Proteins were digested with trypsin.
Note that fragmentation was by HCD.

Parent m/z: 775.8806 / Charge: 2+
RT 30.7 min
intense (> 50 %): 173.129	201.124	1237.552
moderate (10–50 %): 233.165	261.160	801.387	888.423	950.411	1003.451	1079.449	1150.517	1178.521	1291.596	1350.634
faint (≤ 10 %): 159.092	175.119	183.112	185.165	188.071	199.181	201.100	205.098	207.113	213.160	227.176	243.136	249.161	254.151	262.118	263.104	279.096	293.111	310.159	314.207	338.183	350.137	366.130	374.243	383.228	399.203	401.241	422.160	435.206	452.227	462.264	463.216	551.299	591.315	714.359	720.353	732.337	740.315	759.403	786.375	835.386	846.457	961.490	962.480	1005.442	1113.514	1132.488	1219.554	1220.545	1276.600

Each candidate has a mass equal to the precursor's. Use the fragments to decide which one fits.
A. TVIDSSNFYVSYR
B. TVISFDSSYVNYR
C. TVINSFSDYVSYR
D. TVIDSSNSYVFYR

B. Compare the matched b and y ions: 6 for A, 14 for B, 6 for C and 6 for D.

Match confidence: 99%
Assigned peaks:
175.119  y1+
338.183  y2+
452.227  y3+
551.299  y4+
714.359  y5+
801.387  y6+
888.423  y7+
1003.451  y8+
1150.517  y9+
1237.552  y10+
1350.634  y11+
201.124  b2+
314.207  b3+
401.241  b4+
183.112  b2-H2O+
383.228  b4-H2O+
173.129  a2+
185.165  VI-CO internal
213.160  VI internal
263.104  FD internal
350.137  SFD internal
463.216  ISFD internal